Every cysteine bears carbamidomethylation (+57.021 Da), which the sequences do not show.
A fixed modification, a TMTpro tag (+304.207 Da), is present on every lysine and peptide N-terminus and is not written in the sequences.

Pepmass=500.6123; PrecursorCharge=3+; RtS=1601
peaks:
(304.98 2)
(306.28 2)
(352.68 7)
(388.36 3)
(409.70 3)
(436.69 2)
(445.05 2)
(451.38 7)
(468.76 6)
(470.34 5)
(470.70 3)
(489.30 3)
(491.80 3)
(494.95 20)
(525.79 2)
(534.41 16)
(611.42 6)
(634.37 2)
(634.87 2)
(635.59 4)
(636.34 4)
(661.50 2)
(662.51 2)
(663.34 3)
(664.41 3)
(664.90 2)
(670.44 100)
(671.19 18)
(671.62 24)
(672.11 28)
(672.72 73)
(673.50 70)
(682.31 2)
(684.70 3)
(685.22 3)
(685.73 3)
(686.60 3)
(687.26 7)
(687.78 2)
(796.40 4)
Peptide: RNENACK
Assignment confidence: fairly confident
Mods: only the fixed ones
Formula: C49[13C]14H108N16[15N]4O19S
Calculated monoisotopic mass: 1498.8171 Da
Precursor error: -1.4 ppm
Matched intensity: 9%
Bonds covered: 4 of 6
Protein match: Aspartyl/asparaginyl beta-hydroxylase (ASPH, Q12797)
Position in protein: 636-642
Neutral mass: 1498.815 Da
Stretches of unproven order: R1-E3
Fragment matches: y1 at 451.38; y2 at 611.42; y3 at 682.31; y4 at 796.40; parent-H2O^3 at 494.95

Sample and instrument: The analysed material came from Homo sapiens. Digestion protease: trypsin. Spectra from Orbitrap Fusion Lumos, fragmentation method CID. Fragment tolerance: 0.5 m/z.